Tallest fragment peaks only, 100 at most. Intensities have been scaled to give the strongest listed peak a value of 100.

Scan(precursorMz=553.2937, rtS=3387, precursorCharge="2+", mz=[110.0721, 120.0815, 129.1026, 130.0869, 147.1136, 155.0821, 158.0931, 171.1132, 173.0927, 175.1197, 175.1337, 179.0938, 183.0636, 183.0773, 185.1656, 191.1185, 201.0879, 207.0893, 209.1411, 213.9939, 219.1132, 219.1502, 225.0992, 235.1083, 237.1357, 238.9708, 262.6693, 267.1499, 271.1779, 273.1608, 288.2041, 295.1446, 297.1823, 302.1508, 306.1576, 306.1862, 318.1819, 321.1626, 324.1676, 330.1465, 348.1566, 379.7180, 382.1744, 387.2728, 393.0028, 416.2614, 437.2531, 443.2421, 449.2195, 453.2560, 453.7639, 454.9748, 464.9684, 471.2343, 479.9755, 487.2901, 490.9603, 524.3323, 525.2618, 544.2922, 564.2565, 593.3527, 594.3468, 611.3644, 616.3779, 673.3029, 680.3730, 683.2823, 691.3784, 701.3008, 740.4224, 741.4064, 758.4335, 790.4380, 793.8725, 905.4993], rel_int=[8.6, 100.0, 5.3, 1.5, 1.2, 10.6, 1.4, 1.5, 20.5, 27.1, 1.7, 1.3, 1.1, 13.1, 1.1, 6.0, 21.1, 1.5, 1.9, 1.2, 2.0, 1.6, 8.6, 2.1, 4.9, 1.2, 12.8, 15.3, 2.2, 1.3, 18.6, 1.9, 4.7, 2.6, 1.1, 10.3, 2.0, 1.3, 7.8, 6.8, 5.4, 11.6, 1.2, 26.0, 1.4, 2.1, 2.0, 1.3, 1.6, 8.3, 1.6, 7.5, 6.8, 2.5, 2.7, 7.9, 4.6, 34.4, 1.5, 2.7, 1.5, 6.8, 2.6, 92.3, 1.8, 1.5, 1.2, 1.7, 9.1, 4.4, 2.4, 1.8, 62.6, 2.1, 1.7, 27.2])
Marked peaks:
* 110.0721 = immonium H
* 120.0815 = immonium F
* 158.0931 = y1-NH3
* 173.0927 = a2
* 175.1197 = y1
* 183.0773 = b2-H2O
* 191.1185 = int(AF-CO)
* 201.0879 = b2
* 207.0893 = int(SH-H2O)
* 209.1411 = int(HV-CO)
* 219.1132 = int(AF)
* 225.0992 = int(SH)
* 235.1083 = int(FS)
* 237.1357 = int(HV)
* 262.6693 = y4^2+
* 267.1499 = int(FF-CO)
* 271.1779 = y2-NH3
* 288.2041 = y2
* 295.1446 = int(FF)
* 297.1823 = y5-H2O^2+
* 306.1576 = int(SHV-H2O)
* 306.1862 = y5^2+
* 324.1676 = int(SHV)
* 330.1465 = b3-H2O
* 348.1566 = b3
* 379.7180 = y6^2+
* 382.1744 = int(FFS)
* 387.2728 = y3
* 437.2531 = int(SHVL)
* 453.2560 = y7^2+
* 471.2343 = int(FSHV)
* 524.3323 = y4
* 544.2922 = precursor-H2O^2+
* 593.3527 = y5-H2O
* 611.3644 = y5
* 701.3008 = b6-H2O
* 740.4224 = y6-H2O
* 741.4064 = y6-NH3
* 758.4335 = y6
* 905.4993 = y7
Plausible peptides:
#1 EAFFSHVLR, 99%
Modified residues: none
Elemental formula: C52H76N14O13
Precursor error: +1.1 ppm
Explained intensity: 86%
Species: Homo sapiens
Measured neutral mass: 1104.573 Da
Residues the ladder does not order: E1-A2

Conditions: The sample comes from Homo sapiens. MS2 fragmentation method: HCD.